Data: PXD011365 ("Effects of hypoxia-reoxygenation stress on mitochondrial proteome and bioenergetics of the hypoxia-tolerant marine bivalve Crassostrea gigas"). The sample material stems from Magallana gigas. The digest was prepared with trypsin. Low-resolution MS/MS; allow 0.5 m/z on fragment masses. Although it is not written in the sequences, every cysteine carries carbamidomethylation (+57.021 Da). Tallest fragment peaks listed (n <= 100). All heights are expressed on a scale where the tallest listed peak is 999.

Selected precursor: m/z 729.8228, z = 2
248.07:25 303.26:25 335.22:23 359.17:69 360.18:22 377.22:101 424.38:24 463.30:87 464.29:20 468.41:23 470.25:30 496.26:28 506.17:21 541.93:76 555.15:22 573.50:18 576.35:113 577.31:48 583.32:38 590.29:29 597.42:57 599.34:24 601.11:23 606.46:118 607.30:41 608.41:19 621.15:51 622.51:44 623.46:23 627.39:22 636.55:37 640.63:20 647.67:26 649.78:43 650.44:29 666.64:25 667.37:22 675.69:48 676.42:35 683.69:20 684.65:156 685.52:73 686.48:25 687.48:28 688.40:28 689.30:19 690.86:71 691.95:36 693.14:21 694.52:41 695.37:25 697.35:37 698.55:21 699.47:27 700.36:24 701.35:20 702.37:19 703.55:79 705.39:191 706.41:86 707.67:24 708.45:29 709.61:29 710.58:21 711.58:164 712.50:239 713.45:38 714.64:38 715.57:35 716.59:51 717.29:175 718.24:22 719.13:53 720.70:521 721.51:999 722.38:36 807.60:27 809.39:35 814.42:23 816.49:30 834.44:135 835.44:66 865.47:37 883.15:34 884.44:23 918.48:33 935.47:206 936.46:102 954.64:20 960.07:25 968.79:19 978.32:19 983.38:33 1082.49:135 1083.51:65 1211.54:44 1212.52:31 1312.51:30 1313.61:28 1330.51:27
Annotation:
303.26 → y2
463.30 → y3
576.35 → y4
705.39 → y5
834.44 → y6
935.47 → y7
1082.49 → y8
1211.54 → y9
606.46 → y9++
248.07 → b2
377.22 → b3
1312.51 → b10
688.40 → y5-NH3
816.49 → y6-H2O
918.48 → y7-NH3
359.17 → b3-H2O
506.17 → b4-H2O
978.32 → b8-H2O
496.26 → a4
720.70 → p-H2O++
360.18 → b3-H2O M+1
464.29 → y3 M+1
577.31 → y4 M+1
706.41 → y5 M+1
835.44 → y6 M+1
936.46 → y7 M+1
1083.51 → y8 M+1
1212.52 → y9 M+1
1313.61 → b10 M+1
Ranked matches:
1. CSEFTEEICRK: secure
PTMs: only the fixed ones; Elemental formula: C59H95N17O22S2; Mass error: +2.2 ppm; Explained intensity: 39%; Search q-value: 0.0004; Measured neutral mass: 1457.631 Da